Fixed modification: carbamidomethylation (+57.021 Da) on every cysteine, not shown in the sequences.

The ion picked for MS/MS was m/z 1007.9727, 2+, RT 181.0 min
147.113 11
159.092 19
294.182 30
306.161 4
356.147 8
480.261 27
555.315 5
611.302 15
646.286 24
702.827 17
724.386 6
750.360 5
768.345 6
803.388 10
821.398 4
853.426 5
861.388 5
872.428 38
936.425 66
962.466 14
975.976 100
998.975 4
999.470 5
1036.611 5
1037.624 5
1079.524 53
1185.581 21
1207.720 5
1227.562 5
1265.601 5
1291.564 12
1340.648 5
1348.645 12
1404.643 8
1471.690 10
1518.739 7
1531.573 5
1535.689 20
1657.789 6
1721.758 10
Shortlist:
1. M[Oxidation]REFGIADPEEIMWFK: confident
Modifications: oxidation on M1 | Precursor mass error: -1.0 ppm | Share of listed intensity explained: 85% | Precursor neutral mass: 2013.931 Da | Residues whose order the peaks leave open: M1-I6, P9-E10
Peak assignments:
147.113,y(1)
159.092,imm W
294.182,y(2)
356.147,internal-PEE
480.261,y(3)
611.302,y(4)
646.286,b(11)(2+)
702.827,b(12)(2+)
724.386,y(5)
750.360,b(6)
768.345,b(13)(2+)
803.388,b(7)-18
821.398,b(7)
853.426,y(6)
861.388,b(14)(2+)
872.428,b(8)-64
936.425,b(8)
975.976,prec-64(2+)
998.975,prec-18(2+)
999.470,prec-17(2+)
1079.524,y(8)
1227.562,b(11)-64
1291.564,b(11)
1340.648,b(12)-64
1404.643,b(12)
1471.690,b(13)-64
1535.689,b(13)
1721.758,b(14)

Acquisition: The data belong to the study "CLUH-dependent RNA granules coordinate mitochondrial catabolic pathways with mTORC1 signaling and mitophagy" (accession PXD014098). Sample from Mus musculus. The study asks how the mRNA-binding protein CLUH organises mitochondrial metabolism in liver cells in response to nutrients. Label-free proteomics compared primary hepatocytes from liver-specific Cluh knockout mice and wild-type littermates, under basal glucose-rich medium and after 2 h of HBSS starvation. Sample conditions: material: primary hepatocytes; genotype: liver-specific Cluh knockout. Digestion was done with trypsin. Instrument = Q Exactive; fragmentation = HCD.